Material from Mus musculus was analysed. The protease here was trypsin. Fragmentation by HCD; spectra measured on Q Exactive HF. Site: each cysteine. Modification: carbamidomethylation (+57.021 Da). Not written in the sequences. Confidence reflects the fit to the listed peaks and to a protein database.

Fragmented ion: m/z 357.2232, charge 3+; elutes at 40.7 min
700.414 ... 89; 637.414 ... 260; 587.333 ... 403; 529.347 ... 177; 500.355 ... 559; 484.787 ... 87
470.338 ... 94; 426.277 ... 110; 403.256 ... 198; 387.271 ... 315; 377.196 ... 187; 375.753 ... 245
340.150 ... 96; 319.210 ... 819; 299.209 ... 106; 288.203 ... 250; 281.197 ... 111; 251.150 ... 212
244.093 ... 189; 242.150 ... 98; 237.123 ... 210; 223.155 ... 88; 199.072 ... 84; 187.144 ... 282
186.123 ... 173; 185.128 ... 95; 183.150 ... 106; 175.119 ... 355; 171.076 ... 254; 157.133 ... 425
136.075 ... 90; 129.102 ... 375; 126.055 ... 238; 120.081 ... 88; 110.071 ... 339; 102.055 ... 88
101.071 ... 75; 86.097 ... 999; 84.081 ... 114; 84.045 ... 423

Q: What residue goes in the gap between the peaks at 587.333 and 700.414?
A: Gap: 113.081 | Match: leucine or isoleucine (L/I) | Residue mass: 113.084

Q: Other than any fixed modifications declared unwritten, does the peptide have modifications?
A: No, nothing to report.

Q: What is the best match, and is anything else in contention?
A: AIGKLPIAMR, probability 99%

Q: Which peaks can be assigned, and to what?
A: 84.081 = imm. K-NH3, 86.097 = imm. L/I, 157.133 = a2, 175.119 = y1, 185.128 = b2, 242.150 = b3, 299.209 = int(IGK), 377.196 = y3, 587.333 = y5, 700.414 = y6

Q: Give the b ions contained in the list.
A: b2 and b3.

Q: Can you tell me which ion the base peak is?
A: Ion imm. L/I is the peak at m/z 86.097: the immonium ion of leucine or isoleucine.

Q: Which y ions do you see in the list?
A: y1, y3, y5 and y6.